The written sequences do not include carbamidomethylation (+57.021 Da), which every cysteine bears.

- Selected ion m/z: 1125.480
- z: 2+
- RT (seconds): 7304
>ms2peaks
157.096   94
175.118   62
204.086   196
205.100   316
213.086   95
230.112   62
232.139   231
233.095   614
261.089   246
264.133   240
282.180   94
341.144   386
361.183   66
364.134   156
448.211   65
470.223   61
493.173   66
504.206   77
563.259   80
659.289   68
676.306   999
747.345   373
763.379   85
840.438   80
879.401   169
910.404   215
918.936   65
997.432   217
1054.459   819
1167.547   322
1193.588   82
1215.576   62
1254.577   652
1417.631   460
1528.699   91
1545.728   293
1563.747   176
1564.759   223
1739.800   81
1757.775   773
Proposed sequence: TMMEPDQYSLGSYAPMSEGR
How sure: high, 99%
Mods: none
Explained intensity: 83%
Bonds covered: 16 of 19
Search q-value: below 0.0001
Stretches of unproven order: T1-M2, P5-D6, P15-M16
Marked peaks:
175.118,y(1)
205.100,a(2)
213.086,int PD
232.139,y(2)
233.095,b(2)
261.089,int ME
341.144,int PDQ
361.183,y(3)
364.134,b(3)
448.211,y(4)
493.173,b(4)
504.206,int PDQY
659.289,y(6)-NH3
676.306,y(6)
747.345,y(7)
879.401,y(16)++
910.404,y(8)
997.432,y(9)
1054.459,y(10)
1167.547,y(11)
1254.577,y(12)
1417.631,y(13)
1528.699,y(14)-NH3
1545.728,y(14)
1739.800,y(16)-H2O
1757.775,y(16)

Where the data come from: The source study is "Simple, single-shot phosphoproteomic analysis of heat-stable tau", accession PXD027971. Organisms in this study: Macaca mulatta and Rattus norvegicus. The study develops an antibody-free, single-shot LC-MS/MS method to profile phosphorylation across the whole heat-stable tau protein, first in young versus aged rat frontal cortex and then in rhesus macaque prefrontal cortex. Macaques of different ages, young (<18 years) and aged (>18 years), including an aged animal with known low tau phosphorylation, were analysed. Each sample was run as total lysate and after TiO2 phosphopeptide enrichment, using either DTT or TCEP reduction. The sample: material: dorsolateral prefrontal cortex; time: 25.3 years of age; age group: aged; extract: heat-stable fraction, total lysate (unenriched). The peptides come from proteins digested with trypsin. MS instrument: Q Exactive.